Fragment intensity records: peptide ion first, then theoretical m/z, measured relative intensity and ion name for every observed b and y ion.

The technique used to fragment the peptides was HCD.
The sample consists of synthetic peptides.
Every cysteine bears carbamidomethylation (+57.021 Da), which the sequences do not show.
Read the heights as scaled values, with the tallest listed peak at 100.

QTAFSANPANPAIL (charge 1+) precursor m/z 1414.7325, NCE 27
413.276: 24 "y4";
448.219: 7 "b4";
527.319: 7 "y5";
606.288: 5 "b6";
695.409: 100 "y7";
720.331: 37 "b7";
809.452: 23 "y8";
817.384: 7 "b8";
888.421: 31 "b9";
1002.464: 94 "b10";
1099.517: 7 "b11";
1114.589: 4 "y11";
1170.554: 20 "b12";
1185.626: 4 "y12";
1283.638: 35 "b13"

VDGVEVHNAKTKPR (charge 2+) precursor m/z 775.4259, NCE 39
175.119: 13 "y1";
215.103: 21 "b2";
272.124: 85 "b3";
272.172: 30 "y2";
371.193: 15 "b4";
400.267: 12 "y3";
407.748: 8 "y7 2+";
476.278: 44 "y8 2+";
500.235: 20 "b5";
501.314: 24 "y4";
525.812: 16 "y9 2+";
590.333: 13 "y10 2+";
629.409: 24 "y5";
668.378: 30 "y12 2+";
700.446: 39 "y6";
725.892: 9 "y13 2+";
736.362: 5 "b7";
814.489: 85 "y7";
850.405: 5 "b8";
921.442: 4 "b9";
951.548: 100 "y8";
1050.617: 37 "y9";
1179.659: 35 "y10";
1278.728: 4 "y11";
1335.749: 4 "y12"

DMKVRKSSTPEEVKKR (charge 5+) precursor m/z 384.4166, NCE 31
175.119: 20 "y1";
216.158: 3 "y3 2+";
247.075: 1 "b2";
265.692: 16 "y4 2+";
282.494: 1 "b7 3+";
295.843: 28 "y7 3+";
303.214: 20 "y2";
330.214: 3 "y5 2+";
394.735: 18 "y6 2+";
423.237: 3 "b7 2+";
430.245: 1 "y11 3+";
431.309: 23 "y3";
443.261: 100 "y7 2+";
466.753: 2 "b8 2+";
493.785: 3 "y8 2+";
515.302: 3 "y13 3+";
517.277: 3 "b9 2+";
530.377: 15 "y4";
558.000: 2 "y14 3+";
630.339: 2 "b5";
659.420: 29 "y5";
788.462: 24 "y6";
885.515: 1 "y7"

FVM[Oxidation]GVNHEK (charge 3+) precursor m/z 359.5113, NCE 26
147.113: 18 "y1";
207.111: 6 "y3 2+";
247.144: 24 "b2";
276.155: 19 "y2";
313.666: 4 "y5 2+";
342.177: 33 "y6 2+";
394.180: 6 "b3";
413.214: 21 "y3";
415.695: 100 "y7 2+";
451.201: 6 "b4";
465.229: 43 "y8 2+";
527.257: 55 "y4";
626.326: 18 "y5";
683.347: 97 "y6";
830.383: 19 "y7"

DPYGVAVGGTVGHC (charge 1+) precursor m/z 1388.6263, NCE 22
472.197: 1 "y4";
573.245: 2 "y5";
603.277: 2 "b6";
630.266: 4 "y6";
687.288: 23 "y7";
702.346: 5 "b7";
786.356: 8 "y8";
816.389: 2 "b9";
857.393: 11 "y9";
917.436: 3 "b10";
956.462: 2 "y10";
1013.483: 9 "y11";
1016.505: 7 "b11";
1073.526: 5 "b12";
1176.547: 15 "y12";
1210.585: 20 "b13";
1273.599: 100 "y13"

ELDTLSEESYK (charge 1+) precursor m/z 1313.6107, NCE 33
147.113: 25 "y1";
243.134: 20 "b2";
310.176: 36 "y2";
358.161: 28 "b3";
397.208: 65 "y3";
459.209: 71 "b4";
526.251: 67 "y4";
572.293: 25 "b5";
655.293: 44 "y5";
659.325: 12 "b6";
742.325: 100 "y6";
788.367: 8 "b7";
855.409: 24 "y7";
917.410: 9 "b8";
956.457: 34 "y8";
1004.442: 3 "b9";
1071.484: 13 "y9";
1184.568: 6 "y10"

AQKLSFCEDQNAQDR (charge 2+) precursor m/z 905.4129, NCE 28
175.119: 17 "y1";
200.103: 33 "b2";
328.198: 25 "b3";
441.282: 67 "b4";
528.314: 25 "b5";
603.284: 17 "y5";
675.382: 17 "b6";
731.343: 42 "y6";
805.865: 100 "y13 2+";
846.370: 25 "y7";
975.413: 25 "y8";
1079.483: 17 "b9";
1135.443: 50 "y9";
1282.512: 42 "y10";
1369.544: 100 "y11";
1482.628: 50 "y12"

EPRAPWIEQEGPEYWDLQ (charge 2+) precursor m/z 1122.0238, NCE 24
147.076: 40 "y1";
227.103: 3 "b2";
260.160: 50 "y2";
375.187: 31 "y3";
383.204: 8 "b3";
454.241: 18 "b4";
561.267: 55 "y4";
724.330: 24 "y5";
737.373: 15 "b6";
760.362: 4 "b13 2+";
841.894: 17 "b14 2+";
850.457: 37 "b7";
934.934: 35 "b15 2+";
950.425: 28 "y7";
979.500: 24 "b8";
992.447: 45 "b16 2+";
1007.447: 49 "y8";
1008.976: 3 "y16 2+";
1048.989: 100 "b17 2+";
1057.503: 6 "y17 2+";
1107.558: 21 "b9";
1136.490: 21 "y9";
1236.601: 40 "b10";
1264.548: 23 "y10";
1293.622: 22 "b11";
1390.675: 3 "b12";
1393.591: 23 "y11";
1506.675: 11 "y12";
1519.718: 21 "b13";
1682.781: 30 "b14";
1789.807: 11 "y14";
1860.844: 5 "y15";
1868.860: 12 "b15";
1983.887: 9 "b16"

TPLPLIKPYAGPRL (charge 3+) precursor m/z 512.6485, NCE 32
199.108: 19 "b2";
312.192: 15 "b3";
387.219: 10 "y7 2+";
442.277: 5 "y4";
451.266: 9 "y8 2+";
507.808: 4 "y9 2+";
513.314: 13 "y5";
522.329: 2 "b5";
564.350: 9 "y10 2+";
612.877: 100 "y11 2+";
635.413: 2 "b6";
669.419: 14 "y12 2+";
676.378: 7 "y6";
717.945: 3 "y13 2+";
773.430: 57 "y7";
901.525: 13 "y8";
1014.609: 7 "y9"

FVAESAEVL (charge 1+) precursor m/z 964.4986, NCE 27
247.144: 45 "b2";
447.224: 62 "b4";
534.256: 62 "b5";
605.293: 72 "b6";
734.336: 100 "b7";
833.404: 51 "b8"

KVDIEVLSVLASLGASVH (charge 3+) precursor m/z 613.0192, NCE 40
156.077: 100 "y1";
255.145: 18 "y2";
292.164: 1 "y6 2+";
342.177: 15 "y3";
342.700: 2 "b6 2+";
343.198: 5 "b3";
399.242: 2 "b7 2+";
413.214: 8 "y4";
442.758: 5 "b8 2+";
456.282: 4 "b4";
470.236: 39 "y5";
583.320: 9 "y6";
585.324: 11 "b5";
670.352: 14 "y7";
684.393: 19 "b6";
741.389: 11 "y8";
797.477: 8 "b7";
854.473: 4 "y9";
884.509: 12 "b8";
983.577: 11 "b9";
1096.661: 1 "b10"

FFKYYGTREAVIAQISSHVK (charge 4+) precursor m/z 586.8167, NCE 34
147.113: 25 "y1";
246.181: 10 "y2";
279.156: 7 "y5 2+";
295.144: 14 "b2";
335.698: 5 "y6 2+";
383.240: 12 "y3";
399.727: 2 "y7 2+";
421.877: 4 "b10 3+";
423.239: 4 "b3";
435.246: 3 "y8 2+";
470.272: 20 "y4";
516.273: 2 "b13 3+";
532.272: 2 "b8 2+";
557.304: 98 "y5";
586.988: 6 "y16 3+";
596.793: 6 "b9 2+";
632.311: 51 "b10 2+";
670.388: 66 "y6";
681.846: 100 "b11 2+";
684.041: 4 "y18 3+";
738.388: 42 "b12 2+";
773.906: 20 "b13 2+";
798.447: 20 "y7";
837.936: 8 "b14 2+";
869.484: 13 "y8";
879.979: 2 "y16 2+";
961.510: 7 "y17 2+";
1263.616: 4 "b10";
1362.684: 11 "b11";
1546.805: 3 "b13"

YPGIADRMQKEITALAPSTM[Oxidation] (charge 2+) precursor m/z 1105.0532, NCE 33
166.053: 9 "y1";
261.123: 2 "b2";
267.101: 26 "y2";
318.145: 7 "b3";
354.133: 8 "y3";
431.229: 4 "b4";
451.186: 100 "y4";
502.266: 1 "b5";
522.223: 25 "y5";
580.798: 1 "b10 2+";
617.293: 2 "b6";
635.307: 2 "y6";
645.319: 3 "b11 2+";
701.861: 3 "b12 2+";
752.385: 3 "b13 2+";
773.394: 2 "b7";
787.903: 14 "b14 2+";
844.445: 7 "b15 2+";
879.964: 12 "b16 2+";
904.435: 3 "b8";
928.490: 1 "b17 2+";
1023.522: 1 "y19 2+";
1032.493: 8 "b9";
1049.518: 2 "y10";
1160.588: 4 "b10";
1289.631: 7 "b11";
1402.715: 5 "b12";
1503.762: 3 "b13";
1574.800: 5 "b14";
1687.884: 12 "b15";
1758.921: 27 "b16"

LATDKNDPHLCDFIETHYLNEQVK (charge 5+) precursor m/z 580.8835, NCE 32
147.113: 43 "y1";
185.128: 43 "b2";
246.181: 23 "y2";
286.176: 4 "b3";
374.240: 7 "y3";
401.203: 5 "b4";
460.879: 4 "b12 3+";
496.743: 11 "b9 2+";
503.282: 11 "y4";
515.769: 54 "y8 2+";
529.298: 5 "b5";
553.285: 11 "b10 2+";
566.293: 50 "y9 2+";
617.325: 34 "y5";
630.815: 50 "y10 2+";
633.301: 7 "b11 2+";
643.341: 5 "b6";
682.663: 32 "y16 3+";
687.357: 43 "y11 2+";
690.814: 71 "b12 2+";
715.014: 100 "y17 3+";
730.409: 59 "y6";
758.368: 77 "b7";
760.891: 12 "y12 2+";
764.348: 23 "b13 2+";
791.371: 5 "y19 3+";
818.404: 9 "y13 2+";
820.891: 12 "b14 2+";
855.421: 4 "b8";
893.473: 70 "y7";
898.420: 21 "y14 2+";
954.962: 21 "y15 2+";
992.480: 5 "b9";
1023.491: 4 "y16 2+";
1030.532: 14 "y8";
1105.564: 4 "b10";
1131.579: 11 "y9";
1260.622: 7 "y10"